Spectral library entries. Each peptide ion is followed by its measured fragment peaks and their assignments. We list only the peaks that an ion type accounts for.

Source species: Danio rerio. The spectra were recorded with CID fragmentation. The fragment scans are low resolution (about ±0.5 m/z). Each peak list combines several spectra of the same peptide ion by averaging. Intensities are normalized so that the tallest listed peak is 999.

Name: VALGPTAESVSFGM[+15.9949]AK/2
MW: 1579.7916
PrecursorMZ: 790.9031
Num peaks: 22
422.20 285 y4
569.40 419 y5
592.40 476 b7-H2O
610.40 290 b7
620.80 598 y12++
640.40 267 y13-H2O++
649.40 525 y13++
656.40 904 y6
657.40 369 y6 M+1
706.00 999 y14++
739.40 257 b8
755.40 240 y7
782.00 366 parent-H2O++
842.40 595 y8
843.40 322 y8 M+1
907.60 269 b10-H2O
971.60 767 y9
972.60 370 y9 M+1
1042.60 324 y10
1240.60 416 y12
1297.80 270 y13
1298.80 203 y13 M+1
Confidence in the match: 0.99